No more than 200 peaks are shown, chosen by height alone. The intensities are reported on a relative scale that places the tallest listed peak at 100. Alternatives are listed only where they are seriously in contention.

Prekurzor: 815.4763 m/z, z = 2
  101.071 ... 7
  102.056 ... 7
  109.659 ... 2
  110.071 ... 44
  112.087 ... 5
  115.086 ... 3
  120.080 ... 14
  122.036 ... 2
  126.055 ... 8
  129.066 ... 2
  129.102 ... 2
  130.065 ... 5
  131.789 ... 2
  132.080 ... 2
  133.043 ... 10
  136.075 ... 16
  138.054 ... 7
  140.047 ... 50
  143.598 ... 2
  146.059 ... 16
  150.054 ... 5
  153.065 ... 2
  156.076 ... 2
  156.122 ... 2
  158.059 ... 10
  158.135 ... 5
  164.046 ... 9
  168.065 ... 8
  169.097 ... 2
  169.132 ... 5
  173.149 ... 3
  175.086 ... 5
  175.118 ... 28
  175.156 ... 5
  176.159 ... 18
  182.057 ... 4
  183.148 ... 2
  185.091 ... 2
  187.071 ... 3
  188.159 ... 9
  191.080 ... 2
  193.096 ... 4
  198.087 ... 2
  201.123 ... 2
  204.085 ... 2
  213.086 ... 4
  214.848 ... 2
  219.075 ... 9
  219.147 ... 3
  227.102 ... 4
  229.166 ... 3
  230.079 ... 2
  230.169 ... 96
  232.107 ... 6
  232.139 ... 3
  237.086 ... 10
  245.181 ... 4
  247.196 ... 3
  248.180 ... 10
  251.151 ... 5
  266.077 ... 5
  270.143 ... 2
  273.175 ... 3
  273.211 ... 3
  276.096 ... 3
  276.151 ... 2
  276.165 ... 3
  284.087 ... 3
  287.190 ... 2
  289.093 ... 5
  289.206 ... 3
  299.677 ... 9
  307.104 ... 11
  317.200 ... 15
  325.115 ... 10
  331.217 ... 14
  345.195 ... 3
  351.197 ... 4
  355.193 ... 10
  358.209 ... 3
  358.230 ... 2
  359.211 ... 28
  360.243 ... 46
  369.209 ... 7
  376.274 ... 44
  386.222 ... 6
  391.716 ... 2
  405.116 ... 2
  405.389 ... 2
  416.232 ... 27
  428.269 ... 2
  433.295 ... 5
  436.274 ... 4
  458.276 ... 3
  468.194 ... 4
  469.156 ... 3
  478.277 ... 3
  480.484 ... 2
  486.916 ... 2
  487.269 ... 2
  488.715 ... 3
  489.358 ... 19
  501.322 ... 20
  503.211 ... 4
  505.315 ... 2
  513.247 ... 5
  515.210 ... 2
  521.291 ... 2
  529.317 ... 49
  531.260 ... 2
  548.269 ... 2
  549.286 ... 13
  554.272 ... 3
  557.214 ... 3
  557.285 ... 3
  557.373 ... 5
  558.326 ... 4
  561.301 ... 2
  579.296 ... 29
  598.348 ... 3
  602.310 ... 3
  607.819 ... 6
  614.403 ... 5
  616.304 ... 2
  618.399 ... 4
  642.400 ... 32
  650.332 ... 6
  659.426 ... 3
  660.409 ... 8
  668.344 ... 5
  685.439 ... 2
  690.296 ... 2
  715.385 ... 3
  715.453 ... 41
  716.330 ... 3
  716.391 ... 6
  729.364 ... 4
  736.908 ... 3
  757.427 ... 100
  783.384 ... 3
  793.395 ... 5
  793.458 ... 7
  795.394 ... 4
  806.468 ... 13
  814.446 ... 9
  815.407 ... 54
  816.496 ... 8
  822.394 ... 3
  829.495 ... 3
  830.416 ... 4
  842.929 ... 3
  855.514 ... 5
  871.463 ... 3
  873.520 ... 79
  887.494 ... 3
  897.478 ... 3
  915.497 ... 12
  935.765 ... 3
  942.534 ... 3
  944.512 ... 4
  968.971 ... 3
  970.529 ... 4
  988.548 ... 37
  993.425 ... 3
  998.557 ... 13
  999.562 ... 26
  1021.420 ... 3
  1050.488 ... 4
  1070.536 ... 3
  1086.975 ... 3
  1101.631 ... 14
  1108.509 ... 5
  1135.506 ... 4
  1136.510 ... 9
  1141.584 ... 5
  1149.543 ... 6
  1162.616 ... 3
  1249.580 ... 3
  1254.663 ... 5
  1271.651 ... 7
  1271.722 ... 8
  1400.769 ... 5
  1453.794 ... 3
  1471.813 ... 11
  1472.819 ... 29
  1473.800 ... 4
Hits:
1. (tmt)-EGILN(deam)GTPELK(tmt) | 0.99
Formula: C67[13C]8H126N14[15N]2O23 | Theoretical neutral mass: 1628.9391 Da | Precursor mass error: -0.6 ppm | Intensity explained: 39% | Cleavages seen: 9 of 10 | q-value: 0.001 | Precursor neutral mass: 1628.938 Da | Order not fixed by the main ion series: G6-T7
Identified fragments:
y1	376.274
y2	489.358
y3	618.399
y4	715.453
y6	873.520
y7	988.548
y8	1101.631
b1	359.211
b2	416.232
b3	529.317
b4	642.400
b5	757.427
b7	915.497
b9	1141.584
b10	1254.663
y6-H2O	855.514
y7-H2O	970.529
b7-H2O	897.478
a1	331.217
a3	501.322
a4	614.403
precursor-H2O++	806.468
PE internal	227.102
tag ion	230.169

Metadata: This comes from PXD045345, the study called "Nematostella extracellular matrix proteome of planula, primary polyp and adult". Organism: Nematostella vectensis. Sample conditions: material: decellularized mesoglea (extracellular matrix). Protease used: trypsin. Instrument for these spectra: Q Exactive.